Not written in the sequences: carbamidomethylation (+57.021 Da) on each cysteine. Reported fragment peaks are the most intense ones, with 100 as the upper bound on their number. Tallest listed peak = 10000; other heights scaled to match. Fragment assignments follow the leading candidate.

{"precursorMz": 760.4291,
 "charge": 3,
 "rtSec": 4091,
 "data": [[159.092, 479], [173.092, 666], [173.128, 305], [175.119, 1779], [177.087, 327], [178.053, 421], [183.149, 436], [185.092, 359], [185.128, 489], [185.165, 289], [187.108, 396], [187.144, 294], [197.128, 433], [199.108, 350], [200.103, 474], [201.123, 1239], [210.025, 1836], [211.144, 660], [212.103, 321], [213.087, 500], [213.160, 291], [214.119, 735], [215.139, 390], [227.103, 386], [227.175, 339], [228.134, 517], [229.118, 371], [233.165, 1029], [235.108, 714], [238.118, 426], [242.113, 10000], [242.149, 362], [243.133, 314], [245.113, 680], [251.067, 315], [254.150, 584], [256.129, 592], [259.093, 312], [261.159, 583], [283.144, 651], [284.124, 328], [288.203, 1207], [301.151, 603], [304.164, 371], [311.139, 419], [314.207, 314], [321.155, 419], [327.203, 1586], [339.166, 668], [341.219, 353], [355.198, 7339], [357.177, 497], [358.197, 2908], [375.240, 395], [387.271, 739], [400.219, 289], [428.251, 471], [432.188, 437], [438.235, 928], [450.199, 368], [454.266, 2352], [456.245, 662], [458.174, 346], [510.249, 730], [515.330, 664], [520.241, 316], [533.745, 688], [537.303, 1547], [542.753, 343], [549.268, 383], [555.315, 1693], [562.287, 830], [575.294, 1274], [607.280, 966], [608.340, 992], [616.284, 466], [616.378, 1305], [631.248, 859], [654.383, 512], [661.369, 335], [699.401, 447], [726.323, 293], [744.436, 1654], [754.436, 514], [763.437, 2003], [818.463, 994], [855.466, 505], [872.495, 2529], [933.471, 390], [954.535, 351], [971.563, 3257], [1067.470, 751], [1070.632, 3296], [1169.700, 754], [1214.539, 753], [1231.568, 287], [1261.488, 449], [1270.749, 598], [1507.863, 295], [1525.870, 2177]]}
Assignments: 173.092 internal TA, 173.128 internal VT-CO, 175.119 y1, 185.165 internal IV-CO, 200.103 internal AQ, 201.123 internal VT, 213.160 internal IV, 214.119 a2, 228.134 internal VQ, 238.118 internal PGT-H2O, 242.113 b2, 242.149 internal QI, 256.129 internal PGT, 288.203 y2, 301.151 internal TAQ, 314.207 internal IVT, 327.203 a3, 341.219 internal QIV, 355.198 b3, 357.177 internal PGTT, 387.271 y3, 400.219 internal VTAQ, 454.266 b4, 456.245 internal PGTTV, 515.330 y4, 537.303 b5-H2O, 555.315 b5, 608.340 b6-H2O, 616.378 y5, 744.436 y6, 763.437 y14^2, 818.463 y15-H2O^2, 855.466 y7-NH3, 872.495 y7, 954.535 y8-NH3, 971.563 y8, 1070.632 y9, 1169.700 y10, 1270.749 y11, 1507.863 y14-H2O, 1525.870 y14
Candidate sequences:
#1 [Acetyl]-AQIVTAQPGTTVVVQQTQVLR (confidence 99%)
Modifications: acetylation on the N-terminus
Calculated mass: 2278.2645 Da
Backbone bonds with an ion: 16 of 20
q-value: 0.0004
Protein match: Cornifelin (PLOB_00035823, A0ABN8MVZ5)
Species: Porites lobata
Observed mass: 2278.265 Da
Order not shown by the fragments: A1-Q2, A6-Q7, P8-T10

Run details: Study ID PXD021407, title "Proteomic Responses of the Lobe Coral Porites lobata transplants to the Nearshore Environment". The material is from Porites lobata. Coral host S9 fraction in 6 M urea, centrifuged to remove zooxanthellae; reduced, alkylated, trypsin-digested; nanoLC C18 (5-35% acetonitrile, 90 min) on Q Exactive, top-20 DDA, triplicate injections, QC every 5th injection. Sample conditions: material: coral fragment; extract: host S9 post-mitochondrial protein fraction, tryptic digest. Cleaved with trypsin. Instrument = Q Exactive; fragmentation = HCD.